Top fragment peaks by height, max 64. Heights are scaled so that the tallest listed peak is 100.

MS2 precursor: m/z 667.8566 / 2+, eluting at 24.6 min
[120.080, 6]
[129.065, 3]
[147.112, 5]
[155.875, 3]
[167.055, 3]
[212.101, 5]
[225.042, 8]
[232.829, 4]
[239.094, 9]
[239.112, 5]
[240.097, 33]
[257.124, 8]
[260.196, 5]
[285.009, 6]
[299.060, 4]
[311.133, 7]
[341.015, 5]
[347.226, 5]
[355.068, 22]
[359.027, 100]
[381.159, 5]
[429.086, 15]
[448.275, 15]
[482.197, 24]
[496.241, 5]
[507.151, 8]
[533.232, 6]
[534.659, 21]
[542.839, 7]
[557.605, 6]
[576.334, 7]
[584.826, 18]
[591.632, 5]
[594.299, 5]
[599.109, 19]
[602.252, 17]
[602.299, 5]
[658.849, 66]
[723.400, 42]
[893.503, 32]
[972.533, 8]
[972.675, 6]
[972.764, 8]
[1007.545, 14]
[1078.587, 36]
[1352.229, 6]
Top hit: QQANGLFQTSIK
Match confidence: very strong, 99%
Modifications: none
Formula: C58H95N17O19
Precursor mass error: -0.3 ppm
Cleavages seen: 9 of 11
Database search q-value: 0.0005
Organism: Spironucleus salmonicida
Measured neutral mass: 1333.699 Da
Annotated peaks: 658.849: parent-H2O++, 723.400: y6, 1078.587: y10, 240.097: b2-NH3, 893.503: y8, 482.197: b5-NH3, 448.275: y4, 1007.545: y9, 257.124: b2, 311.133: b3-NH3, 576.334: y5, 120.080: immonium F, 594.299: b6-H2O, 239.112: b2-H2O, 147.112: y1, 260.196: y2, 347.226: y3

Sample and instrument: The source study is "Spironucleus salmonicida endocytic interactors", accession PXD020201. This sample is of Spironucleus salmonicida origin. Experimental condition: extract: native anti-HA co-immunoprecipitation eluate. Proteins were cut into peptides with trypsin. Tandem mass spectra were obtained on Orbitrap Fusion Lumos.